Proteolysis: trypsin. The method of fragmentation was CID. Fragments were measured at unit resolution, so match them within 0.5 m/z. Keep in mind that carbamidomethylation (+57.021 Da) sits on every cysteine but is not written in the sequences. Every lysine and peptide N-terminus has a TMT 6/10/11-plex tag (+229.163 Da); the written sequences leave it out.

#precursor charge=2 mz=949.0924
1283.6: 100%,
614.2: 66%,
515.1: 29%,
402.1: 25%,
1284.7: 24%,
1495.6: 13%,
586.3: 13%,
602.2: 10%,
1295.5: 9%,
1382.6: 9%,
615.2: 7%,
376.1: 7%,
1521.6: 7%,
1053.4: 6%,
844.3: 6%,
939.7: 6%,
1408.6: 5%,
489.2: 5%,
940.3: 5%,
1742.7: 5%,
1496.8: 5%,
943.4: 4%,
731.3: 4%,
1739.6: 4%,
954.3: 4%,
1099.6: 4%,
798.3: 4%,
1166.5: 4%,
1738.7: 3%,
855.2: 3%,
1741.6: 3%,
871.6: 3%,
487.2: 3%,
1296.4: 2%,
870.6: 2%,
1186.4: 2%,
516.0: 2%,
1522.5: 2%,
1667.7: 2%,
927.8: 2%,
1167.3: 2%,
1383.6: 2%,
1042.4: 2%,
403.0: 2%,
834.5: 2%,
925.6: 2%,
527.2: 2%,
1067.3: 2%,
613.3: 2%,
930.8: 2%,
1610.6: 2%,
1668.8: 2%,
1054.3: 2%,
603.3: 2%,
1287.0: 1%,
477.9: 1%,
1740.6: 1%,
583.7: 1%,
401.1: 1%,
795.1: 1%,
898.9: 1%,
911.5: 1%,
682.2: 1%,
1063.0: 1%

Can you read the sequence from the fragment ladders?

With m/z 949.0924 and charge 2+, the precursor has a neutral mass of 1896.170 Da.

Stepping through the y ions from the C-terminus, beginning from water plus a proton (19.018):
y1 376.1: +357.1 = K(+229.16)
y2 489.2: +113.1 = L/I
y3 602.2: +113.0 = L/I
y4 731.3: +129.1 = E
y5 844.3: +113.0 = L/I
y6 943.4: +99.1 = V
y? 1099.6: +156.2 = a gap (could be R, or G + V, in either order)
y? 1186.4: +86.8 = S
y? 1283.6: +97.2 = P
y? 1382.6: +99.0 = V
y? 1495.6: +113.0 = L/I
Delta mass, final y ion to intact peptide (MH+): 401.6 = a gap (could be A + T, or D + G, after taking off the terminal +229.16, in either order)

b series | from N-terminus | start H+ (1.007):
b2 402.1: +401.1 = a gap (could be A + T, or D + G, after taking off the terminal +229.16, in either order)
b3 515.1: +113.0 = L/I
b4 614.2: +99.1 = V
b6 798.3: +184.1 = a gap (could be A + L/I, or P + S, in either order)
b7 855.2: +56.9 = G
b8 954.3: +99.1 = V
b9 1053.4: +99.1 = V
b10 1166.5: +113.1 = L/I
b11 1295.5: +129.0 = E
b12 1408.6: +113.1 = L/I
b13 1521.6: +113.0 = L/I
MH+ less water exceeds the last b ion by 357.6, corresponding to K(+229.16)

Partial sequence: {401.1}LVPSGVVLELLK. Each L may be isoleucine.

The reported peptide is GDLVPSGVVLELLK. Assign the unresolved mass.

The gap of 401.1 is [+229.1629]-GD, calculated 401.211.
Calculated mass 1896.170 Da; observed 1896.170 Da.

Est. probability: 0.99
Fragment matches: 376.1 [y1]; 489.2 [y2]; 602.2 [y3]; 731.3 [y4]; 844.3 [y5]; 943.4 [y6]; 1099.6 [y8]; 1186.4 [y9]; 1283.6 [y10]; 1382.6 [y11]; 1495.6 [y12]; 402.1 [b2]; 515.1 [b3]; 614.2 [b4]; 798.3 [b6]; 855.2 [b7]; 954.3 [b8]; 1053.4 [b9]; 1166.5 [b10]; 1295.5 [b11]; 1408.6 [b12]; 1521.6 [b13]; 487.2 [a3]; 586.3 [a4]; 403.0 [b2 13C]; 516.0 [b3 13C]; 603.3 [y3 13C]; 615.2 [b4 13C]; 1054.3 [b9 13C]; 1167.3 [b10 13C]; 1284.7 [y10 13C]; 1296.4 [b11 13C]; 1383.6 [y11 13C]; 1496.8 [y12 13C]; 1522.5 [b13 13C]